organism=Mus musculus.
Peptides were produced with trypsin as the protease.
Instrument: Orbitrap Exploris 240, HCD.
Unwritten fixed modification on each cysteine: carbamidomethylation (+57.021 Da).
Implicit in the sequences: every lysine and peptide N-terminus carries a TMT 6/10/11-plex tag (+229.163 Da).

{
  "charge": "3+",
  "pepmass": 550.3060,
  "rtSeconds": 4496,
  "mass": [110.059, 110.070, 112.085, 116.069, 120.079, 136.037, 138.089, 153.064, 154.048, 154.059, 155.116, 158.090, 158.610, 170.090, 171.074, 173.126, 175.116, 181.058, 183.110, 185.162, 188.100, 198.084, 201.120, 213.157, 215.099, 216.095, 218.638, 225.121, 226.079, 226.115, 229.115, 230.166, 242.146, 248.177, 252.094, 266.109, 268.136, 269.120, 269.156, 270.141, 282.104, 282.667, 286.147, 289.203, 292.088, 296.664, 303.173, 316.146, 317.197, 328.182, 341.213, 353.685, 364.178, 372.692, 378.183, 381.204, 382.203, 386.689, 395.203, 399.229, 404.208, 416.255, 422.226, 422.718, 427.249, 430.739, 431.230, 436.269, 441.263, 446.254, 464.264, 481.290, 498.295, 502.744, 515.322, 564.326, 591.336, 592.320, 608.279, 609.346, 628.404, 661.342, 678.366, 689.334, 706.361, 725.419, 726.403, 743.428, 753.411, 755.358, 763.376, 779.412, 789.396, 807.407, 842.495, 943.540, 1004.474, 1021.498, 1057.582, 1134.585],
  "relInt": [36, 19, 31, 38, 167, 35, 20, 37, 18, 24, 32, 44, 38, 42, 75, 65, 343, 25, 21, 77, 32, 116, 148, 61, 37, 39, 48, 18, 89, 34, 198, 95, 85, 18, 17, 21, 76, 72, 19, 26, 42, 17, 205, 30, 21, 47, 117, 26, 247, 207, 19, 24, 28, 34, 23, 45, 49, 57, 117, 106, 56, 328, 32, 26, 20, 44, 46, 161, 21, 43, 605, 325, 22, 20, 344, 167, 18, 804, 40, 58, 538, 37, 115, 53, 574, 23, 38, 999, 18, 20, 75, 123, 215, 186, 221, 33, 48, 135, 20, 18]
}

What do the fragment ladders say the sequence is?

For the precursor at m/z 550.3060 in charge state 3+, the neutral mass is 1647.896 Da.

In the y series, reading runs from the C-terminus and begins at water plus a proton (19.018):
y1 175.116: +156.098 = R
y2 303.173: +128.057 = Q
y3 416.255: +113.082 = L/I
y4 515.322: +99.067 = V
y5 628.404: +113.082 = L/I
y6 743.428: +115.024 = D
y7 842.495: +99.067 = V
y8 943.540: +101.045 = T
y9 1057.582: +114.042 = N
Last y ion to MH+: 591.32 = an unresolved gap

b ladder, starting at 1.007 for a proton, read from the N-terminus:
b1 317.197: +316.190 = S with the terminal +229.16
b2 464.264: +147.067 = F
b3 592.320: +128.056 = Q
b4 706.361: +114.041 = N
b5 807.407: +101.046 = T
b7 1021.498: +214.091 = a gap consistent with D + V
b8 1134.585: +113.087 = L/I

The spectrum matches SFQNTVDLVIQR, whose calculated mass is 1647.915 Da. Caveat: nothing in these steps tells L from I.

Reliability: 0.99
Peak assignments: 175.116 [y1 +R] | 303.173 [y2 +Q] | 416.255 [y3 +I] | 515.322 [y4 +V] | 628.404 [y5 +L] | 743.428 [y6 +D] | 842.495 [y7 +V] | 943.540 [y8 +T] | 1057.582 [y9 +N] | 317.197 [b1 +S] | 464.264 [b2 +F] | 592.320 [b3 +Q] | 706.361 [b4 +N] | 807.407 [b5 +T] | 1021.498 [b7 +VD] | 1134.585 [b8 +L] | 158.090 [y1-NH3] | 286.147 [y2-NH3] | 399.229 [y3-NH3] | 498.295 [y4-NH3] | 725.419 [y6-H2O] | 726.403 [y6-NH3] | 446.254 [b2-H2O] | 689.334 [b4-NH3] | 789.396 [b5-H2O] | 1004.474 [b7-NH3] | 289.203 [a1] | 436.269 [a2] | 564.326 [a3] | 678.366 [a4] | 779.412 [a5] | 173.126 [internal TV-CO] | 183.110 [internal TV-H2O] | 185.162 [internal LV-CO] | 188.100 [internal NT-CO] | 198.084 [internal NT-H2O] | 201.120 [internal TV] | 213.157 [internal LV] | 215.099 [internal VD] | 216.095 [internal NT] | 229.115 [internal DL] | 242.146 [internal IQ] | 316.146 [internal TVD] | 328.182 [internal VDL] | 341.213 [internal VIQ] | 427.249 [internal VDLV] | 441.263 [internal DLVI] | 112.085 [immonium R-NH3] | 120.079 [immonium F] | 230.166 [tag ion]